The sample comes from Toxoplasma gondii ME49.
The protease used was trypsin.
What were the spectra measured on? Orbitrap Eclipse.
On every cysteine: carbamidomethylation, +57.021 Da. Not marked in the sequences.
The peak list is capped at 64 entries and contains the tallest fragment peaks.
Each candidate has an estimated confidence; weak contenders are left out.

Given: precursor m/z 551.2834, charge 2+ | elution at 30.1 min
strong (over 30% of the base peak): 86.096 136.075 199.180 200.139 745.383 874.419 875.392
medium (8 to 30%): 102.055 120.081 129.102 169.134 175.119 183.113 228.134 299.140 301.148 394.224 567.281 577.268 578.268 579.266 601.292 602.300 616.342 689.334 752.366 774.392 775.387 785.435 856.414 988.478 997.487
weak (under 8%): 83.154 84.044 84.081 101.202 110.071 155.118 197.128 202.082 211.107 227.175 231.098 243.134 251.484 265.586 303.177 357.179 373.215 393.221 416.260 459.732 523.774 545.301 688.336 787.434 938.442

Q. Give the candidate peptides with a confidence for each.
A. NLEEAELQR
Probability correct: 99%
Could also be: none

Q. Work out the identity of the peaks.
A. 84.044 is E-H2O immonium | 86.096 is L/I immonium | 102.055 is E immonium | 175.119 is y1 | 200.139 is a2 | 211.107 is b2-NH3 | 228.134 is b2 | 303.177 is y2 | 357.179 is b3 | 416.260 is y3 | 545.301 is y4 | 616.342 is y5 | 745.383 is y6 | 856.414 is y7-H2O | 874.419 is y7

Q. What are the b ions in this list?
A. b2 and b3.

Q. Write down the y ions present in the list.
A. y1, y2, y3, y4, y5, y6 and y7.